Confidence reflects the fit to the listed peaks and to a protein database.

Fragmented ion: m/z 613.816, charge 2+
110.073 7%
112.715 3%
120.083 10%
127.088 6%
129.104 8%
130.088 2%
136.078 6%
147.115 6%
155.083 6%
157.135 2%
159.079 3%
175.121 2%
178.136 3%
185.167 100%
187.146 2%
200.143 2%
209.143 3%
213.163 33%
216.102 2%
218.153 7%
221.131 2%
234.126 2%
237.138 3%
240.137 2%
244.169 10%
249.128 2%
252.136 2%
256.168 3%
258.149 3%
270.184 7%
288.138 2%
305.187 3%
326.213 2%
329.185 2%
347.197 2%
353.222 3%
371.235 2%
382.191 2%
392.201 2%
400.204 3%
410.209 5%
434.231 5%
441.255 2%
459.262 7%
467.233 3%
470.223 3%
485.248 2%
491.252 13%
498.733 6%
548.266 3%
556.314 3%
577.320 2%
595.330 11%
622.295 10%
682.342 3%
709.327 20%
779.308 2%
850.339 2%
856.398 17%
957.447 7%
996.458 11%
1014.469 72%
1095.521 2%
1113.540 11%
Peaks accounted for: 147.12 (y(1)) | 218.15 (y(2)) | 347.20 (y(3)) | 434.23 (y(4)) | 491.25 (y(5)) | 622.30 (y(6)) | 709.33 (y(7)) | 856.40 (y(8)) | 957.45 (y(9)) | 1014.47 (y(10)) | 1113.54 (y(11)) | 213.16 (b(2)) | 270.18 (b(3)) | 371.24 (b(4)) | 129.10 (y(1)-18) | 130.09 (y(1)-17) | 200.14 (y(2)-18) | 329.19 (y(3)-18) | 470.22 (y(9)-18^2) | 996.46 (y(10)-18) | 498.73 (y(10)-18^2) | 1095.52 (y(11)-18) | 548.27 (y(11)-18^2) | 353.22 (b(4)-18) | 185.17 (a(2)) | 159.08 (internal-GT) | 221.13 (internal-TF-28) | 240.14 (internal-VGT-18) | 249.13 (internal-TF) | 258.15 (internal-VGT) | 120.08 (F immonium)
Peptide call: IVGTFSMGSEAK, 0.99
Modifications: none | Formula: C53H87N13O18S | Calculated mass: 1225.6013 Da | Cleavages seen: 11 of 11 | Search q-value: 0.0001 | From protein: Ribonuclease R (rnr, A0A9Q3XT72) | Organism: Leuconostoc gasicomitatum | Precursor neutral mass: 1225.617 Da

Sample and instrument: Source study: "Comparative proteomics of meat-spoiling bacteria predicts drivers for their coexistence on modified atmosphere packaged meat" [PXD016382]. The sample: material: bacterial cells; medium: meat simulation medium; time: exponential growth phase. Cleaved with trypsin. Instrument: Q Exactive HF-X (fragmentation by HCD).